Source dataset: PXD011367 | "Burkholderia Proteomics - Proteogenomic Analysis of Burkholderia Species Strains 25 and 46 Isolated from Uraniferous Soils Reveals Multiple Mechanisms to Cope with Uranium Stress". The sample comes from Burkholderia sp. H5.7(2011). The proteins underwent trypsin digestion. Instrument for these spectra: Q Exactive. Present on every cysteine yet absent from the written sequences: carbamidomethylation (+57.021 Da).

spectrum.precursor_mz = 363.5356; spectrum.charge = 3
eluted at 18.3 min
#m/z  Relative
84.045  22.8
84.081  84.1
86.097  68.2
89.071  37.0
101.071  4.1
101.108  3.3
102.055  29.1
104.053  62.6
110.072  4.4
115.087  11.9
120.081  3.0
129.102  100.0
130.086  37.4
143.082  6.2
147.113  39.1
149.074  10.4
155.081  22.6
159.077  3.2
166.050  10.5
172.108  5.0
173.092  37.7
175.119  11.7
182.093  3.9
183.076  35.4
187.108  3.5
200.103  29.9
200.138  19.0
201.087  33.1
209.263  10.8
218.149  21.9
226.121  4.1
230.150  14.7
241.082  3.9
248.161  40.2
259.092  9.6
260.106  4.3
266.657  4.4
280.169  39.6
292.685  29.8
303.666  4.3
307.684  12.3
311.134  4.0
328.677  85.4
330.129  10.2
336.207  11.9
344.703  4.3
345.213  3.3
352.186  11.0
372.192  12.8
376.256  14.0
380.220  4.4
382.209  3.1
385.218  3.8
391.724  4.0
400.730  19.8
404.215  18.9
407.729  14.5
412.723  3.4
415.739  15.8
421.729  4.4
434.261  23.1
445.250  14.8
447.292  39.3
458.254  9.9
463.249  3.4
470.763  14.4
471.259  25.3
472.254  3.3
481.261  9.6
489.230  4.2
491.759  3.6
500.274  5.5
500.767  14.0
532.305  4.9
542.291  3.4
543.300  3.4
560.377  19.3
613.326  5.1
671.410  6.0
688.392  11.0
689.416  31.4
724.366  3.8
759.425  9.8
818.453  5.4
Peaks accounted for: 147.11 = y1 +K | 248.16 = y2 +T | 376.26 = y3 +K | 447.29 = y4 +A | 560.38 = y5 +I | 689.42 = y6 +E | 345.21 = y6++ | 818.45 = y7 +E | 445.25 = y8++ +A | 200.10 = b2 +AQ | 129.10 = y1-H2O | 130.09 = y1-NH3 | 230.15 = y2-H2O | 671.41 = y6-H2O | 336.21 = y6-H2O++ | 400.73 = y7-H2O++ | 500.27 = y9-H2O++ | 500.77 = y9-NH3++ | 182.09 = b2-H2O | 183.08 = b2-NH3 | 172.11 = a2 | 330.13 = internal-AEE | 84.05 = imm E-H2O | 84.08 = imm K-NH3 | 86.10 = imm L/I | 101.07 = imm Q | 101.11 = imm K | 102.06 = imm E
Potential peptides:
1. AQAEEIAKTK (99%)
Error: -2.2 ppm
Explained intensity: 49%
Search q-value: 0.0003
Measured neutral mass: 1087.585 Da